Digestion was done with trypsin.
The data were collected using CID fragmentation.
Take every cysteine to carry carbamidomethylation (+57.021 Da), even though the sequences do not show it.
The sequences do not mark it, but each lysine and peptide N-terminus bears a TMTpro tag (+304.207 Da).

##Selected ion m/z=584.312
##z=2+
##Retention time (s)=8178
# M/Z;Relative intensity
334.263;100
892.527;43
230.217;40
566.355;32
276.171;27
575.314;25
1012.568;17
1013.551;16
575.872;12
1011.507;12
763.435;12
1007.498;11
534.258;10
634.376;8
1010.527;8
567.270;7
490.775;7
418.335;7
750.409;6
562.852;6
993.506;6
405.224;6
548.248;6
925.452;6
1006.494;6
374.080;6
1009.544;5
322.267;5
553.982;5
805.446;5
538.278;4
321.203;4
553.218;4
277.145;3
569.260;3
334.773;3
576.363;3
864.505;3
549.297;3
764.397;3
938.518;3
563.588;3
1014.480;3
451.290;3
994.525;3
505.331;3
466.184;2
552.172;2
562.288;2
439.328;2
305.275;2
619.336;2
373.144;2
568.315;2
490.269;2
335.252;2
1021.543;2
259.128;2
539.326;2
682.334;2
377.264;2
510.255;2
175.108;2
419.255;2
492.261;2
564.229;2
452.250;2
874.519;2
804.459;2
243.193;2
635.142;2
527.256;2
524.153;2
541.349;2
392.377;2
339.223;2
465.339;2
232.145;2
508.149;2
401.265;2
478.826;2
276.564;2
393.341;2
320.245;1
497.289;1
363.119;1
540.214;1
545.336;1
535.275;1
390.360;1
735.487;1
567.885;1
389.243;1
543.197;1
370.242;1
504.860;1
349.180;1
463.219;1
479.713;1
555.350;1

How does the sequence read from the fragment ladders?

Neutral mass 1166.609 Da (precursor m/z 584.312, 2+).

y series, reading in from the C-terminus, initial value water plus a proton (19.018):
y2 276.171: +257.153 = perhaps R + T (order unknown)
y3 405.224: +129.053 = E
y4 534.258: +129.034 = E
From the last y ion up to MH+: 633.36 = a gap (residues unknown)

b series from the N-terminal end, starting value H+ (1.007):
b2 505.331: +504.324 = perhaps L/I + S, or T + V, after taking off the terminal +304.21 (order unknown)
b3 634.376: +129.045 = E
b4 763.435: +129.059 = E
b6 993.506: +230.071 = perhaps D + D, or E + T (order unknown)
The last b ion falls 156.10 short of MH+ minus water, which corresponds to R

The complement of y 276.171 lies 101.05 from b 993.506: T

Reading, N- to C-terminus: <gap 504.324>EEETR (unresolved stretches are given as masses).

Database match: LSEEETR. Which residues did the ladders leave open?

504.324 Da is [+304.2071]-LS, whose residues add up to 504.323.
Its calculated mass is 1166.610 Da, and the precursor gives 1166.609.

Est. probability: 99%
Fragment assignments: y(2) at 276.171, y(3) at 405.224, y(4) at 534.258, b(2) at 505.331, b(3) at 634.376, b(4) at 763.435, b(6) at 993.506, y(4)-NH3++ at 259.128, prec-H2O++ at 575.314, b(6) M+1 at 994.525